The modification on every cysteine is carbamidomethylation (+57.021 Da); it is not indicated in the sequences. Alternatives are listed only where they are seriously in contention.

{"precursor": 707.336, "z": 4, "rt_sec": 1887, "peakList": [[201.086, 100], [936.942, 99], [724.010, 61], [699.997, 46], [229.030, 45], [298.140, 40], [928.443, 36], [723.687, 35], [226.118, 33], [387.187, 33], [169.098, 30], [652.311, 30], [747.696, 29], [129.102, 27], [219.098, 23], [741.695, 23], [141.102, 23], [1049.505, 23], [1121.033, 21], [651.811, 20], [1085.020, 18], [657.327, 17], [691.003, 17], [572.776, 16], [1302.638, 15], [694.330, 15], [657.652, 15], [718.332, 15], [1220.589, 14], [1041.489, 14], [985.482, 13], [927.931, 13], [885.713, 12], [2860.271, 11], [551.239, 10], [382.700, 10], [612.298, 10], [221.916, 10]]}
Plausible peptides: {"KKAEGAATEEEGTPKESEPQAAAEPAEA": "90%"}
PTMs: none | Monoisotopic mass: 2825.3203 Da | Bond coverage: 9 of 27 | Organism: Homo sapiens | Neutral mass: 2825.315 Da
Peak identities: 201.086 y2-18, 936.942 b18(2+), 699.997 b20(3+), 298.140 AEP internal, 928.443 b18-17(2+), 723.687 b21(3+), 226.118 PQ internal, 387.187 y4, 169.098 PA internal, 652.311 b13(2+) isotope, 129.102 b2(2+), 219.098 y2, 141.102 PA-28 internal, 1049.505 b20(2+), 651.811 b13(2+), 1085.020 b21(2+), 657.327 b19(3+), 572.776 b11(2+), 1302.638 b13, 1220.589 b24(2+), 985.482 b19(2+), 927.931 b18-18(2+)

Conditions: The sample was prepared from Homo sapiens. The sample: material: frontal cortex; clinical group: Alzheimer's disease. Proteolysis: Lys-N. Mass spectrometer Orbitrap Eclipse, fragmentation HCD.